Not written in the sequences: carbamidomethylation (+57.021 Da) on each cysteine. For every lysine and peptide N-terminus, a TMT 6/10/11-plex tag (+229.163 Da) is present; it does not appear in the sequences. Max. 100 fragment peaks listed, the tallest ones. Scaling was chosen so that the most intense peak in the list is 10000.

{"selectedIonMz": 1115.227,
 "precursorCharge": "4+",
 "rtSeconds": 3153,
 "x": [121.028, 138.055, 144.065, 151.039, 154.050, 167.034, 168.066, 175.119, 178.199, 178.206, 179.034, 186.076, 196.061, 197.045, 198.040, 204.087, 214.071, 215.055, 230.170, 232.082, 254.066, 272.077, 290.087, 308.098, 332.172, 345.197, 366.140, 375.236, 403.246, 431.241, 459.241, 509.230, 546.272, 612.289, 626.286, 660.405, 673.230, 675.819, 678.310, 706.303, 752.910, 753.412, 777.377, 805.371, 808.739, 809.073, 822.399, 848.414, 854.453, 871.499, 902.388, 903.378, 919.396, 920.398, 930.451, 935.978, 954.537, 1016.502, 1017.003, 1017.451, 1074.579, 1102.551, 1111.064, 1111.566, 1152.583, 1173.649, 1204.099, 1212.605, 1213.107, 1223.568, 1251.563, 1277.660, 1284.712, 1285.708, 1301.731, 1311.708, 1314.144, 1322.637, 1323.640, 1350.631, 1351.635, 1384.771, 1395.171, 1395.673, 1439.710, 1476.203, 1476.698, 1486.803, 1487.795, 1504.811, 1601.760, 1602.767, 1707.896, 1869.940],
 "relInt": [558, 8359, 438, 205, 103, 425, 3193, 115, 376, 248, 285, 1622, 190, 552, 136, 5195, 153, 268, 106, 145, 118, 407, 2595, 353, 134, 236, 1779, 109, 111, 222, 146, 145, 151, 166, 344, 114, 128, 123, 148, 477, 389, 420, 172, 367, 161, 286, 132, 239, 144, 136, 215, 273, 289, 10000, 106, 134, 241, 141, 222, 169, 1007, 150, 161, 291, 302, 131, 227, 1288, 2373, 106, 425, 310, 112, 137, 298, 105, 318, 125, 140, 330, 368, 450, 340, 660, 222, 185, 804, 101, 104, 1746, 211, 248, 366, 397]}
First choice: DNSCVDPPHVPNATIVTR with an N-glycan of composition HexNAc4Hex5NeuGc2 (+2236.762 Da); the site is not settled
Confidence: 0.90
Could also be: nothing close
Peak identities: 175.119 -> y(1) +R, 375.236 -> y(3) +VT, 660.405 -> y(6) +ATI, 871.499 -> y(8) +PN, 1301.731 -> y(12), 345.197 -> b(1) +D, 459.241 -> b(2) +N, 546.272 -> b(3) +S, 706.303 -> b(4) +C, 805.371 -> b(5) +V, 920.398 -> b(6) +D, 1017.451 -> b(7) +P, 1251.563 -> b(9) +PH, 626.286 -> b(9)++, 1350.631 -> b(10) +V, 675.819 -> b(10)++, 1284.712 -> y(12)-NH3, 930.451 -> y(17)-NH3++, 902.388 -> b(6)-H2O, 903.378 -> b(6)-NH3, 431.241 -> a(2), 678.310 -> a(4), 777.377 -> a(5), 1223.568 -> a(9), 1322.637 -> a(10), 138.055 -> oxonium HexNAc fragment, 144.065 -> oxonium HexNAc fragment, 168.066 -> oxonium HexNAc-2H2O, 186.076 -> oxonium HexNAc-H2O, 204.087 -> oxonium HexNAc, 290.087 -> oxonium NeuGc-H2O, 308.098 -> oxonium NeuGc, 366.140 -> oxonium HexHexNAc, 808.739 -> Y1+++, 1111.064 -> Y0++, 1212.605 -> Y1++, 1314.144 -> Y2++, 1395.171 -> Y3++, 1476.203 -> Y4++, 332.172 -> internal PPH, 230.170 -> tag ion, 809.073 -> Y1+++ isotope, 1111.566 -> Y0++ isotope, 1213.107 -> Y1++ isotope, 1285.708 -> y(12)-NH3 isotope, 1323.640 -> a(10) isotope, 1351.635 -> b(10) isotope, 1395.673 -> Y3++ isotope

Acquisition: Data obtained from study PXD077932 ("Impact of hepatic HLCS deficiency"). The sample analysed here came from Mus musculus. Sample details: run type: fraction series; material: liver; genotype: Hlcs floxed; time: 24 h fasted; tmt mix: eGFP-injected control and iCre-injected Hlcs liver knockout; fraction: 9. Cleaved with trypsin. Data were collected with HCD fragmentation on Orbitrap Fusion Lumos.